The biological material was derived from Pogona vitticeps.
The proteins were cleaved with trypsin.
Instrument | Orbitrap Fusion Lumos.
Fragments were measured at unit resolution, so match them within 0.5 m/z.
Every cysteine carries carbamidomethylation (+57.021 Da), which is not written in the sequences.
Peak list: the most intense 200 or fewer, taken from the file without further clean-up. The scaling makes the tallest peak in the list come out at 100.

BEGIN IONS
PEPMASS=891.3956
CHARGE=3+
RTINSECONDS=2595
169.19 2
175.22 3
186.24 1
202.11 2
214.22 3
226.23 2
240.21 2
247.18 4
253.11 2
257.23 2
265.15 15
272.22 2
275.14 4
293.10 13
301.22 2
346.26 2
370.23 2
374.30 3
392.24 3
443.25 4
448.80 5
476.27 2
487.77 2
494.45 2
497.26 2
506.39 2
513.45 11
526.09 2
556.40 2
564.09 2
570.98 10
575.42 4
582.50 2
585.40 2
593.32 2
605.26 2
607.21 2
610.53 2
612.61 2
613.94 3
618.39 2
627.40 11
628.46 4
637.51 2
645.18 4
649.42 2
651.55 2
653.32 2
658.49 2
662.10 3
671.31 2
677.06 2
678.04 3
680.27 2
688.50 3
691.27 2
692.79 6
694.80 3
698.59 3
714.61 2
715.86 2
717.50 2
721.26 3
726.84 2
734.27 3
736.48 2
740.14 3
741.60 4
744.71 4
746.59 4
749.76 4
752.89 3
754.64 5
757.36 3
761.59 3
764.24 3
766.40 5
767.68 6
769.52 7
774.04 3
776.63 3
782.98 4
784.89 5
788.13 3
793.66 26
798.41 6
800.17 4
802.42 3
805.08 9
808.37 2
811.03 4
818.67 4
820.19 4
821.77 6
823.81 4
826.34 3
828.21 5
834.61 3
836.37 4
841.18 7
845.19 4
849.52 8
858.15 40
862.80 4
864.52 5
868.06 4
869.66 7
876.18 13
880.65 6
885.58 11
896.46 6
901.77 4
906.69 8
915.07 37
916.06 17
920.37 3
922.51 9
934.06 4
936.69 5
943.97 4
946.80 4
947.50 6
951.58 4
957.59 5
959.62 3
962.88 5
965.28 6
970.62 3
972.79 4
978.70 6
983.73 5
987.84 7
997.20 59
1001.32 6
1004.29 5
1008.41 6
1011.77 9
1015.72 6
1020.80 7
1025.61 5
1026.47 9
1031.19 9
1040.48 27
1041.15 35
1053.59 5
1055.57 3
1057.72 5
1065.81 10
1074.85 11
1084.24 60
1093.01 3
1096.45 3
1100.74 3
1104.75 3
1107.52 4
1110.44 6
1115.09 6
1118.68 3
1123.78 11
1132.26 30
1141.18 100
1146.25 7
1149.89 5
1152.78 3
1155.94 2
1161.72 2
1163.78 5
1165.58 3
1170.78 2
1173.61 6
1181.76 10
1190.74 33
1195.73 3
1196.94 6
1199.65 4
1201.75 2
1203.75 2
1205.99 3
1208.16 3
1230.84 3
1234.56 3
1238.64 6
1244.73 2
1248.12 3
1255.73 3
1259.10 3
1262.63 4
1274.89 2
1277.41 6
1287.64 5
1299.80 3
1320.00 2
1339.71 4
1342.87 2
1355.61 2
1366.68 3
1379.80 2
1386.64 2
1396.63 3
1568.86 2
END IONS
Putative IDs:
1. EYVNSSYDESNEDDEIRPVQQR 99%
Formula: C110H166N32O46; Mass error: +0.6 ppm; Intensity explained: 41%; Bonds covered: 14 of 21; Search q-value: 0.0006; Species: Pogona vitticeps; Neutral mass: 2671.165 Da
Labelled peaks:
- y19(2+), 1141.18
- y18(2+), 1084.24
- y16(2+), 997.20
- y14(2+), 858.15
- y15(2+), 915.07
- y20(2+), 1190.74
- y19-18(2+), 1132.26
- y17(2+), 1040.48
- y13(2+), 793.66
- a2, 265.15
- b2, 293.10
- y8(2+), 513.45
- parent-18(3+), 885.58
- y5, 627.40
- y9(2+), 570.98
- y20-18(2+), 1181.76
- y7, 896.46
- y8, 1025.61
- y5 iso1, 628.46
- y1, 175.22
- y10, 1255.73
- b6, 680.27
- b5, 593.32